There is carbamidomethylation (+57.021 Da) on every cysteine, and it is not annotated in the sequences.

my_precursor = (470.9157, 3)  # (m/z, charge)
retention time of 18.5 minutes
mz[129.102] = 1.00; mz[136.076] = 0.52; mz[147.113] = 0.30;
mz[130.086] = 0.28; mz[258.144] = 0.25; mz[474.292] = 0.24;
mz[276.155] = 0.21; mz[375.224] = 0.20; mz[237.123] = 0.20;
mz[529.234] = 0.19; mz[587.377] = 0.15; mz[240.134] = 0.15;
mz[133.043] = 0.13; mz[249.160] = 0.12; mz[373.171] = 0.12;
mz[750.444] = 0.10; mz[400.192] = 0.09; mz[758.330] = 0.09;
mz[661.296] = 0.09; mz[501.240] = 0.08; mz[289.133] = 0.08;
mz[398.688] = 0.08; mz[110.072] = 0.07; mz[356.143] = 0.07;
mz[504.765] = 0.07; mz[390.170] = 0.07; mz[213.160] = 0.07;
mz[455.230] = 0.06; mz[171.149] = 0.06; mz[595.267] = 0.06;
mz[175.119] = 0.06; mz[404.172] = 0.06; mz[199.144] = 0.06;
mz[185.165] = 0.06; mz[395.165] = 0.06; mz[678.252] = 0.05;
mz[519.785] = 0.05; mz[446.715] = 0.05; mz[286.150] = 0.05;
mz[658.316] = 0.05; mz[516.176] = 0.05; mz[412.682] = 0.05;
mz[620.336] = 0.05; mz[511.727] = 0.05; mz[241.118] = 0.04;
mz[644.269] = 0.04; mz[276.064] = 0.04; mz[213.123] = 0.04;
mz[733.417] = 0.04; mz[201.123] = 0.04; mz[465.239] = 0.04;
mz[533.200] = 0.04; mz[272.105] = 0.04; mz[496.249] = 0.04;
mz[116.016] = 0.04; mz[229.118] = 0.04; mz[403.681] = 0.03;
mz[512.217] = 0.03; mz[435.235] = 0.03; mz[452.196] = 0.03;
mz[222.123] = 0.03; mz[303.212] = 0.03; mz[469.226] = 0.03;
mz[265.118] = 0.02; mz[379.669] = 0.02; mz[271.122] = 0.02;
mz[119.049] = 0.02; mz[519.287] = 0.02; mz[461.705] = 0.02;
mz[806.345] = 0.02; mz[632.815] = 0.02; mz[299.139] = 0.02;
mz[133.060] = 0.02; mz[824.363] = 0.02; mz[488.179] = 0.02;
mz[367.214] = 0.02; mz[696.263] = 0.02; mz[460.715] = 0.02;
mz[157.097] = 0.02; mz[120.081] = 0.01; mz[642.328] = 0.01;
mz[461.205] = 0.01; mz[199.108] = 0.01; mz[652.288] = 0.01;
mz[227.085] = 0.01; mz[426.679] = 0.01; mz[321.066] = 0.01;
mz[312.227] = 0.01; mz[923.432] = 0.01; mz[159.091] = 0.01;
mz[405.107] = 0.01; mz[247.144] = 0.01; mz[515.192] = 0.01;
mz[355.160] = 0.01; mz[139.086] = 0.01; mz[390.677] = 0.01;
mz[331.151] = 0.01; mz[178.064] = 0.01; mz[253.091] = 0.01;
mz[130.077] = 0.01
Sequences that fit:
* KEDCKYIVVEK 99%
Modifications: only the fixed ones; Calculated mass: 1409.7225 Da; Error: +2.0 ppm; Explained intensity: 68%; Bonds covered: 9 of 10; Protein: Beta-microseminoprotein (MSMB, P08118); Residues: 90-100; Organism: Homo sapiens; Precursor neutral mass: 1409.725 Da
Matched peaks: 147.113: y1 | 276.155: y2 | 375.224: y3 | 474.292: y4 | 587.377: y5 | 750.444: y6 | 519.785: y8^2+ | 258.144: b2 | 373.171: b3 | 533.200: b4 | 661.296: b5 | 331.151: b5^2+ | 824.363: b6 | 412.682: b6^2+ | 469.226: b7^2+ | 632.815: b10^2+ | 129.102: y1-H2O | 130.086: y1-NH3 | 733.417: y6-NH3 | 367.214: y6-NH3^2+ | 240.134: b2-H2O | 241.118: b2-NH3 | 355.160: b3-H2O | 356.143: b3-NH3 | 515.192: b4-H2O | 516.176: b4-NH3 | 644.269: b5-NH3 | 806.345: b6-H2O | 403.681: b6-H2O^2+ | 404.172: b6-NH3^2+ | 460.715: b7-NH3^2+ | 465.239: precursor-NH3^3+ | 171.149: internal VV-CO | 185.165: internal IV-CO | 199.144: internal VV | 201.123: internal VE-CO | 213.160: internal IV | 229.118: internal VE | 276.064: internal DC | 289.133: internal CK | 312.227: internal IVV | 405.107: internal EDC | 452.196: internal CKY | 133.043: immonium C(cam) | 136.076: immonium Y

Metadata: The sample was sourced from Homo sapiens. Experimental condition: material: urine; clinical group: healthy; extract: protein fraction (ultrafiltration retentate, digested); fraction: fraction 7-9; method: LC-MS/MS, Q Exactive. Method used for fragmentation: HCD.